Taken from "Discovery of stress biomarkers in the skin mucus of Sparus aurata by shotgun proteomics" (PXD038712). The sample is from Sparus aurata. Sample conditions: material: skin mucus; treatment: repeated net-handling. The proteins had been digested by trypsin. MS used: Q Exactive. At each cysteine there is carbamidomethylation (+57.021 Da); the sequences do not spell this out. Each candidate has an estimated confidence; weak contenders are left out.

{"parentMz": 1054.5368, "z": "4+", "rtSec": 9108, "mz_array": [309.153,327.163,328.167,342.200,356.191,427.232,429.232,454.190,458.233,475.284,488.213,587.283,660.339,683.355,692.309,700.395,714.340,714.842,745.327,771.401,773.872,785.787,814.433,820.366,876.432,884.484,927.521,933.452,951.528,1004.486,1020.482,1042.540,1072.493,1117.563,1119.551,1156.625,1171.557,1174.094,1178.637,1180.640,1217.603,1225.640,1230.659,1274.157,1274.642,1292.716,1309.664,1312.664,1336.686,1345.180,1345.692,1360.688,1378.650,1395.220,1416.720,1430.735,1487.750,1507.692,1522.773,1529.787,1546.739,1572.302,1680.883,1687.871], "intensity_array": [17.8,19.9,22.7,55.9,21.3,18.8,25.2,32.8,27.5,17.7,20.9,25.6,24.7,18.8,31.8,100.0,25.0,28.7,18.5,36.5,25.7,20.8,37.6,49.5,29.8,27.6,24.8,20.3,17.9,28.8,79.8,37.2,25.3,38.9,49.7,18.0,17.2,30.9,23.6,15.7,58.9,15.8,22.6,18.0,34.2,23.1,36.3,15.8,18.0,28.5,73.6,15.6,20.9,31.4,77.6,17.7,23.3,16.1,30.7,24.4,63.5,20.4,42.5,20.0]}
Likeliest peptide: DLISDSNPMVVANAVAALSEIAESHPNSNLLDLNPQTINK [probable, 90%]
Modifications: none; Elemental formula: C180H296N50O64S; Theoretical neutral mass: 4214.1165 Da; Mass error: +0.4 ppm; Intensity explained: 43%; Backbone bonds with an ion: 16 of 39; Organism: Sparus aurata; Measured neutral mass: 4214.118 Da; Order not fixed by the main ion series: D1-I3, D5-N7, P8-V10, A12-V15, E20-H25, P26-L31, P35-Q36, T37-K40
Peaks accounted for: 700.40 (y6); 1345.69 (y25^2+ M+1); 1217.60 (y22^2+); 342.20 (b3); 1680.88 (y15); 814.43 (y7); 1042.54 (y9); 1309.66 (y24^2+); 1174.09 (y21^2+); 1522.77 (y29^2+); 1345.18 (y25^2+); 1072.49 (b10); 429.23 (b4); 927.52 (y8); 328.17 (PMV internal); 356.19 (VANA internal); 1572.30 (y30^2+); 327.16 (PQT internal); 427.23 (PMVV internal); 683.36 (y6-NH3); 745.33 (b7); 1274.16 (y23^2+); 1336.69 (y25-NH3^2+); 309.15 (PQT-H2O internal); 475.28 (y4); 1171.56 (b11)